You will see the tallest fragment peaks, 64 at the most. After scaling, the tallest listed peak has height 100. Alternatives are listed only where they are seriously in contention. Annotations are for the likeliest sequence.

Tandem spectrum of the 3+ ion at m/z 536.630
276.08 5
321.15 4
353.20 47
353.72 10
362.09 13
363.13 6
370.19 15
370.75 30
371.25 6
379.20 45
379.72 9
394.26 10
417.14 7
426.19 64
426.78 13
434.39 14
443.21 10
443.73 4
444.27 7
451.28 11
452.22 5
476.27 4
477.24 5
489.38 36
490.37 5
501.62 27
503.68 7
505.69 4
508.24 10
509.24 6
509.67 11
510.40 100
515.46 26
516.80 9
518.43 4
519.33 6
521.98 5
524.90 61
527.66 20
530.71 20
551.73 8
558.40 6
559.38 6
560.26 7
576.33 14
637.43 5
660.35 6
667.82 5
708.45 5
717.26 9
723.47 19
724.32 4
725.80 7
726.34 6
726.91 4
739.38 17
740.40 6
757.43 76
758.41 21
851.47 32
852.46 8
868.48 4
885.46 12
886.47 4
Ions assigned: {"757.43": "y7", "426.19": "y4-H2O or b5++", "379.20": "y7++", "489.38": "b2", "851.47": "b5", "758.41": "y7 13C", "530.71": "precursor-H2O+++", "723.47": "b4", "739.38": "y7-H2O", "370.19": "y7-H2O++ or y3-NH3", "576.33": "b3", "434.39": "y8-H2O++", "885.46": "y8", "443.21": "y8++", "516.80": "y9++", "717.26": "b11++", "852.46": "b5 13C", "560.26": "y10++", "660.35": "y6", "558.40": "b3-H2O", "490.37": "b2 13C", "667.82": "b10++", "868.48": "y8-NH3", "724.32": "b4 13C", "886.47": "y8 13C"}
Best hit: [+304.2071]-AISM[+15.9949]QPTDGLVR
ID confidence: 99%
Runners-up: -
Modified residues: a TMTpro tag on the N-terminus and oxidation on M4
Chemical formula: C62[13C]7H119N17[15N]2O22S
Monoisotopic mass: 1606.8673 Da
Intensity explained: 47%
Bonds covered: 7 of 11
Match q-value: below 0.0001
Protein's organism: Streptomyces formicae
Measured neutral mass: 1606.868 Da
Residues whose order the peaks leave open: A1-I2, T7-L10

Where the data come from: Taxonomy: Streptomyces formicae. Sample conditions: material: whole-cell biomass; medium: SFM agar; time: 5 days growth. Proteolysis: trypsin. Measured on Orbitrap Eclipse (CID). Low-resolution MS/MS; allow 0.5 m/z on fragment masses.